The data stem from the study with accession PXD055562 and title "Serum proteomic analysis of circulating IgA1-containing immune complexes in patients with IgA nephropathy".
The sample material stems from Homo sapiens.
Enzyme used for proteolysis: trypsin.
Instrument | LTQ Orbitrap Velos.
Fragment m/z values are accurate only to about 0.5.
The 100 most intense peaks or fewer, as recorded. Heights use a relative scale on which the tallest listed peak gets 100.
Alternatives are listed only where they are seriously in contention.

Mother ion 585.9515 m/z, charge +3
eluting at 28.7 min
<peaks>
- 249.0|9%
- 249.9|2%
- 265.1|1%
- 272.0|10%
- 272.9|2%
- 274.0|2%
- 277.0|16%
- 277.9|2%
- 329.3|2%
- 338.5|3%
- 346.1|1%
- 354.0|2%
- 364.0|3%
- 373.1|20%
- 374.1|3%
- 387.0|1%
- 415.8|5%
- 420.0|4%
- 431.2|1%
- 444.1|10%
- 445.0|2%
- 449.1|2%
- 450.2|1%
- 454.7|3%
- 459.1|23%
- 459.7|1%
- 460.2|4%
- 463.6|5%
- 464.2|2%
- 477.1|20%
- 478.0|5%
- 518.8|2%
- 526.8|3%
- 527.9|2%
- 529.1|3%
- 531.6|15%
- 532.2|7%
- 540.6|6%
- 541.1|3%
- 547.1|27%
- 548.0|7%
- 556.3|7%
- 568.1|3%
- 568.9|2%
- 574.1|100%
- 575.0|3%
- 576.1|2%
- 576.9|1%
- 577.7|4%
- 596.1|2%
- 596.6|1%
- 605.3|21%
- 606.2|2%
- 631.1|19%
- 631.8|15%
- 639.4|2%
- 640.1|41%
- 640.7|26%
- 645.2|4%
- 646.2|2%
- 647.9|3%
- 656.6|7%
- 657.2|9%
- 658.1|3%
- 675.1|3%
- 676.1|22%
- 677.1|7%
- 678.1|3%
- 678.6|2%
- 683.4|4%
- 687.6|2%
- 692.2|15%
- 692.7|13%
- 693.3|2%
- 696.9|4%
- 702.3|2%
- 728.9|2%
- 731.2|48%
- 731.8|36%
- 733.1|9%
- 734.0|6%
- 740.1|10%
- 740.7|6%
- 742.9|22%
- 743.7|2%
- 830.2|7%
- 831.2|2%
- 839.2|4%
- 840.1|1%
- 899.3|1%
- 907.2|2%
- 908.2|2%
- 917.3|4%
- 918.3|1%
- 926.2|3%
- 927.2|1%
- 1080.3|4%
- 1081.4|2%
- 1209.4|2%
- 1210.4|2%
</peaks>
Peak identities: y6 at 547.1, y7 +Q at 675.1, b5 at 444.1, b11++ at 477.1, b13++ +EQ at 605.3, b15++ +SS at 692.2, y7-H2O at 657.2, b14-H2O++ at 640.1, b16-H2O++ at 731.8, y4 or b4 at 373.1, b5 13C at 445.0, y6 13C at 548.0, y7-H2O 13C at 658.1
Peptide call: DSAVAAPVLGAEQSSPEGA
Chance of being right: 50%